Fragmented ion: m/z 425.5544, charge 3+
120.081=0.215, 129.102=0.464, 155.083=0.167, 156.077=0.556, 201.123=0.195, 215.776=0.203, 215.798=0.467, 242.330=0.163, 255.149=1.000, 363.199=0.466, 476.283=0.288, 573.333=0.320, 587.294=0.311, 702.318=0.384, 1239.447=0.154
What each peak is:
363.199	y3 +TSR
476.283	y4 +L
573.333	y5 +P
587.294	b5
702.318	b6 +D
120.081	F immonium
Assignment: RFPADDPLTSR
ID confidence: 90%
Alternative assignments: none found
Mods: none
Chemical formula: C55H87N17O18
Theoretical neutral mass: 1273.6415 Da
Precursor error: -0.1 ppm
Explained intensity: 37%
Cleavages seen: 4 of 10
Precursor neutral mass: 1273.641 Da

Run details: Recorded for this sample: material: conidial surface peptides (trypsin shaving); medium: potato dextrose agar. Enzyme used for proteolysis: trypsin. The mass spectrometer used for acquisition was Q Exactive HF.